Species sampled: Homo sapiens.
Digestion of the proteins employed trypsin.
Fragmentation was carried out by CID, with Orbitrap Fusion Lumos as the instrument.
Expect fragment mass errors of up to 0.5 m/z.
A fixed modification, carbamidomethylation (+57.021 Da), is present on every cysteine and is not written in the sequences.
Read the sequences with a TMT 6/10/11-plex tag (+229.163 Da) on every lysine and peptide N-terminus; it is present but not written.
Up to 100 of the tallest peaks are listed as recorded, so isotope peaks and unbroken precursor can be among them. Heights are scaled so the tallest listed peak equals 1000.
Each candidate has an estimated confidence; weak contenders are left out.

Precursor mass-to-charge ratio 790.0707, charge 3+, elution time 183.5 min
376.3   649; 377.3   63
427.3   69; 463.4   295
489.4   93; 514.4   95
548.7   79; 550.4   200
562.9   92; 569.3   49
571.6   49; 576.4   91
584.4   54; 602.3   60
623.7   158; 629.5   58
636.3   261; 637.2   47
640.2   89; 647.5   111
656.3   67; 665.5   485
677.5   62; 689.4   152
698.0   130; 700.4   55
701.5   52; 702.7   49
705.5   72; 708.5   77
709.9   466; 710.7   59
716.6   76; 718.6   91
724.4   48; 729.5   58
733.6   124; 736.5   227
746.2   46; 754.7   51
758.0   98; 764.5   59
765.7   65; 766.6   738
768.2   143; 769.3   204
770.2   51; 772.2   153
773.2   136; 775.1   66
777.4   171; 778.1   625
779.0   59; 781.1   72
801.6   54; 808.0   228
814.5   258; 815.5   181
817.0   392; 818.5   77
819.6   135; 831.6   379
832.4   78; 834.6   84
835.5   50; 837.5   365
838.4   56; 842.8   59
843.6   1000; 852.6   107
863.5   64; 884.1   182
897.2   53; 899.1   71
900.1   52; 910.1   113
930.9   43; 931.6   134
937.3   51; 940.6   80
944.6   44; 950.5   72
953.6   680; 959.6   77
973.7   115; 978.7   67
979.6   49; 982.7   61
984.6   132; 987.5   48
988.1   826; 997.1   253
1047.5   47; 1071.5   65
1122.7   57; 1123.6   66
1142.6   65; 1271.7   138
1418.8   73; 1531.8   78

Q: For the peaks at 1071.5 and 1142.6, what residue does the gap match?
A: The distance between the peaks is 71.1, which fits the residue mass of alanine (A), 71.0.

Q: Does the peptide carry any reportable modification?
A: No modification to report.

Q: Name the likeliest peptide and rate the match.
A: DSEYIFSAEFITADSSK
Certainty: 99%
Could also be: none close

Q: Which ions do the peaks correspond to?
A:
m/z 376.3: y1
m/z 463.4: y2
m/z 550.4: y3
m/z 665.5: y4
m/z 736.5: y5
m/z 724.4: b4
m/z 984.6: b6
m/z 1071.5: b7
m/z 1142.6: b8
m/z 1271.7: b9
m/z 636.3: b9²⁺
m/z 1418.8: b10
m/z 709.9: b10²⁺
m/z 817.0: b12²⁺
m/z 852.6: b13²⁺
m/z 910.1: b14²⁺
m/z 953.6: b15²⁺
m/z 997.1: b16²⁺
m/z 647.5: y4-H2O
m/z 562.9: b8-H2O²⁺
m/z 808.0: b12-H2O²⁺
m/z 843.6: b13-H2O²⁺
m/z 988.1: b16-H2O²⁺
m/z 766.6: y12²⁺ or b11²⁺
m/z 837.5: y6 or b5
m/z 377.3: y1 isotope

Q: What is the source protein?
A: mRNA cap guanine-N(7) methyltransferase (RNMT, O43148), residues 248 to 264.

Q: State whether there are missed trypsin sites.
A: None were missed.

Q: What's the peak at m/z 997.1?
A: Peak at m/z 997.1, assigned b16²⁺: the first 16 residues (DSEYIFSAEFITADSS), charge 2+.

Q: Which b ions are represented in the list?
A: b4, b6, b7, b8, b9, b10, b12, b13, b14, b15 and b16.